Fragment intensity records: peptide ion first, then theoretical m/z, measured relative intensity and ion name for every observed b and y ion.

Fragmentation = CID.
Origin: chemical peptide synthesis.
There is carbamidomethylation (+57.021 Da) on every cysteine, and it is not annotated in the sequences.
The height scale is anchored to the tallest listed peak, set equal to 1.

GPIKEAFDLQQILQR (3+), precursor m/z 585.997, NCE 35
670.864;1.00 (b(12)^2+)
657.404;0.82 (y(5))
416.262;0.79 (y(3))
550.293;0.75 (b(10)^2+)
791.435;0.70 (b(14)^2+)
727.406;0.65 (b(13)^2+)
614.322;0.56 (b(11)^2+)
529.346;0.45 (y(4))
303.178;0.37 (y(2))
785.463;0.24 (y(6))
858.436;0.22 (b(8))
486.263;0.21 (b(9)^2+)
971.520;0.21 (b(9))
393.235;0.15 (y(6)^2+)
449.777;0.13 (y(7)^2+)
743.409;0.12 (b(7))
596.340;0.10 (b(6))
1099.578;0.09 (b(10))
429.721;0.08 (b(8)^2+)
175.119;0.07 (y(1))
396.261;0.07 (b(4))
507.291;0.07 (y(8)^2+)
525.303;0.05 (b(5))
268.166;0.04 (b(3))
329.206;0.04 (y(5)^2+)
744.912;0.03 (y(12)^2+)
680.865;0.02 (y(11)^2+)
801.454;0.02 (y(13)^2+)
580.825;0.01 (y(9)^2+)
616.343;0.01 (y(10)^2+)
898.547;0.01 (y(7))
1013.574;0.01 (y(8))
1227.637;0.01 (b(11))

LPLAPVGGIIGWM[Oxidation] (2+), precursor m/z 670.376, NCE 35
931.598;1.00 (b(10))
1174.698;0.77 (b(12))
648.408;0.65 (b(7))
945.486;0.62 (y(9))
522.238;0.55 (y(4))
818.513;0.52 (b(9))
409.154;0.51 (y(3))
395.265;0.43 (b(4))
591.386;0.26 (b(6))
988.619;0.26 (b(11))
749.365;0.25 (y(7))
1016.523;0.20 (y(10))
352.133;0.17 (y(2))
635.322;0.12 (y(5))
324.228;0.09 (b(3))
692.344;0.06 (y(6))
848.433;0.06 (y(8))
492.318;0.03 (b(5))
705.429;0.03 (b(8))
211.144;0.02 (b(2))

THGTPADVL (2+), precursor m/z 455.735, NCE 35
390.188;1.00 (b(8)^2+)
779.368;0.37 (b(8))
680.300;0.20 (b(7))
231.170;0.05 (y(2))
397.183;0.04 (b(4))
514.287;0.04 (y(5))
132.102;0.03 (y(1))
340.654;0.03 (b(7)^2+)
565.273;0.02 (b(6))

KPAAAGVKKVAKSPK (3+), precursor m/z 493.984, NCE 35
676.425;1.00 (y(14)^2+)
667.419;0.21 (b(14)^2+)
627.898;0.12 (y(13)^2+)
575.377;0.11 (b(12)^2+)
475.811;0.10 (b(10)^2+)
629.398;0.08 (y(6))
426.277;0.05 (b(9)^2+)
592.380;0.05 (y(12)^2+)
618.893;0.05 (b(13)^2+)
723.451;0.05 (b(8))
379.250;0.04 (y(7)^2+)
530.330;0.04 (y(5))
595.356;0.04 (b(7))
244.166;0.03 (y(2))
331.198;0.03 (y(3))
511.329;0.03 (b(11)^2+)
757.493;0.03 (y(7))
226.155;0.02 (b(2))
556.861;0.02 (y(11)^2+)
362.229;0.01 (b(8)^2+)
439.266;0.01 (b(5))
443.298;0.01 (y(8)^2+)
459.293;0.01 (y(4))

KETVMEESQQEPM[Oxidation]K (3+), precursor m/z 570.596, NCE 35
660.293;1.00 (b(11)^2+)
391.201;0.85 (y(3))
648.302;0.77 (y(5))
520.244;0.70 (y(4))
782.337;0.61 (b(13)^2+)
595.772;0.59 (b(10)^2+)
531.742;0.46 (b(9)^2+)
847.387;0.42 (b(7))
432.200;0.38 (y(7)^2+)
458.261;0.35 (b(4))
561.243;0.35 (y(9)^2+)
718.344;0.32 (b(6))
589.301;0.30 (b(5))
467.713;0.28 (b(8)^2+)
776.361;0.25 (y(6))
863.393;0.21 (y(7))
626.763;0.18 (y(10)^2+)
424.197;0.17 (b(7)^2+)
934.419;0.12 (b(8))
388.684;0.11 (y(6)^2+)
496.721;0.10 (y(8)^2+)
1062.477;0.10 (b(9))
324.655;0.08 (y(5)^2+)
359.193;0.07 (b(3))
258.145;0.05 (b(2))
676.297;0.05 (y(11)^2+)
708.819;0.05 (b(12)^2+)
791.342;0.04 (y(13)^2+)
992.435;0.04 (y(8))
294.148;0.02 (y(2))
726.821;0.02 (y(12)^2+)
260.625;0.01 (y(4)^2+)

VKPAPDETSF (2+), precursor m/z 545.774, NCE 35
863.378;1.00 (y(8))
695.288;0.26 (y(6))
228.171;0.19 (b(2))
925.463;0.16 (b(9))
325.223;0.12 (b(3))
838.430;0.12 (b(8))
253.118;0.06 (y(2))
396.261;0.06 (b(4))
737.383;0.06 (b(7))
463.235;0.05 (b(9)^2+)
496.240;0.04 (y(9)^2+)
166.086;0.03 (y(1))
354.166;0.03 (y(3))
483.209;0.02 (y(4))
493.313;0.02 (b(5))
608.340;0.02 (b(6))
247.160;0.01 (b(5)^2+)
598.235;0.01 (y(5))
766.325;0.01 (y(7))
991.473;0.01 (y(9))